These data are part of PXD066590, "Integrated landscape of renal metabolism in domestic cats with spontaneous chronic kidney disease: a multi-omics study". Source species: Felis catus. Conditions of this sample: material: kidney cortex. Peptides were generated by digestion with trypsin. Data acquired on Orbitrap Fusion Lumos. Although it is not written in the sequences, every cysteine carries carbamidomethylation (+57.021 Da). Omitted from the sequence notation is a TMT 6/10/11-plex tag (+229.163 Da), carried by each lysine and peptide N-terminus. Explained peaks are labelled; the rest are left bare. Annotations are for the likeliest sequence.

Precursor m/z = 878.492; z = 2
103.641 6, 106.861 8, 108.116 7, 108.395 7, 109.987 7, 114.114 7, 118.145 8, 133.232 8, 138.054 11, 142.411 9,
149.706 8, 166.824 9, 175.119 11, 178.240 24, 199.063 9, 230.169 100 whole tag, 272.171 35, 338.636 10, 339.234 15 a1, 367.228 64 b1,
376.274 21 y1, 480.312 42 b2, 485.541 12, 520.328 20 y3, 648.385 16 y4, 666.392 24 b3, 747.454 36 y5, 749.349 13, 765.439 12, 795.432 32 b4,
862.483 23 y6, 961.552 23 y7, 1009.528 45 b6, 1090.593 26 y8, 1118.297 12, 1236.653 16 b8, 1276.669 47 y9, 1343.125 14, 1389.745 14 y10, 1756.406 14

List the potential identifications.
HLWEVDVQGSK (confidence 0.99)

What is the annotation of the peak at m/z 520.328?
The identity of the m/z 520.328 peak is y3: the last 3 residues (GSK), charge 1+.

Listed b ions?
b1, b2, b3, b4, b6 and b8.

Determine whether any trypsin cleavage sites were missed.
Count: 0.

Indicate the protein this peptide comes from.
Argininosuccinate lyase (ASL, A0ABI7XXS6), residues 33 to 43.